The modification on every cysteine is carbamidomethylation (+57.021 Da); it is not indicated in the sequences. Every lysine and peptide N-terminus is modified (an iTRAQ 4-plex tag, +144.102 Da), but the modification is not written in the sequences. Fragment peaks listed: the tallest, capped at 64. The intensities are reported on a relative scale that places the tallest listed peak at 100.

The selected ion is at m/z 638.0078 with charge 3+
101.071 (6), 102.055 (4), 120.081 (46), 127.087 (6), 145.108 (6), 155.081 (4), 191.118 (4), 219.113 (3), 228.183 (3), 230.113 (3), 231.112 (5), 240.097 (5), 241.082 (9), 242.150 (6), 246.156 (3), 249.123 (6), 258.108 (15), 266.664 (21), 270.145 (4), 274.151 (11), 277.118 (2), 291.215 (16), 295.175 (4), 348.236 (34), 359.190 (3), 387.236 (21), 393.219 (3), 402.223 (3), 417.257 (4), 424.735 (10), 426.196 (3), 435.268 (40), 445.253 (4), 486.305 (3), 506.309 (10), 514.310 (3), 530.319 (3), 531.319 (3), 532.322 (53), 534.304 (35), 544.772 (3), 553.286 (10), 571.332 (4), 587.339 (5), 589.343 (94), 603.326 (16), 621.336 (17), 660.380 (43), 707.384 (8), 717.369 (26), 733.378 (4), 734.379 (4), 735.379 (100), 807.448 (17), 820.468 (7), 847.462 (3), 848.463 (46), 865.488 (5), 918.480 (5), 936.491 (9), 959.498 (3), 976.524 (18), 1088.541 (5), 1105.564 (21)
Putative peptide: ELFSNLQEFAGPSGK (near certain)
Mods: only the fixed ones
Chemical formula: C81[13C]6H134N20[15N]2O26
Intensity explained: 90%
Backbone bonds with an ion: 14 of 14
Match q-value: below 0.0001
Observed mass: 1911.002 Da
Identified fragments:
101.071 6 Imm-Q
102.055 4 Imm-E
120.081 46 Imm-F
127.087 6 internal GP-CO
145.108 6 cleaved tag
155.081 4 internal GP
191.118 4 internal FA-CO
219.113 3 internal FA
228.183 3 ?
230.113 3 internal QE-CO
231.112 5 ?
240.097 5 internal QE-H2O
241.082 9 ?
242.150 6 internal LQ
246.156 3 a1
249.123 6 internal EF-CO
258.108 15 internal QE
266.664 21 y4 2+
270.145 4 ?
274.151 11 b1
277.118 2 internal EF
291.215 16 y1
295.175 4 y5 2+
348.236 34 y2
359.190 3 ?
387.236 21 b2
393.219 3 ?
402.223 3 ?
417.257 4 y3-H2O
424.735 10 ?
426.196 3 ?
435.268 40 y3
445.253 4 ?
486.305 3 ?
506.309 10 a3
514.310 3 y4-H2O
530.319 3 ?
531.319 3 ?
532.322 53 y4
534.304 35 b3
544.772 3 ?
553.286 10 ?
571.332 4 y5-H2O
587.339 5 ?
589.343 94 y5
603.326 16 b4-H2O
621.336 17 b4
660.380 43 y6
707.384 8 a5
717.369 26 b5-H2O
733.378 4 ?
734.379 4 ?
735.379 100 b5
807.448 17 y7
820.468 7 a6
847.462 3 ?
848.463 46 b6
865.488 5 ?
918.480 5 y8-H2O
936.491 9 y8
959.498 3 b7-NH3
976.524 18 b7
1088.541 5 b8-NH3
1105.564 21 b8

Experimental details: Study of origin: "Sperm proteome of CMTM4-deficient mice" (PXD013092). Sample organism: Mus musculus. Conditions of this sample: material: sperm; itraq mix: Cmtm4 knockout and wild type. The protease here was trypsin. Spectra from Q Exactive.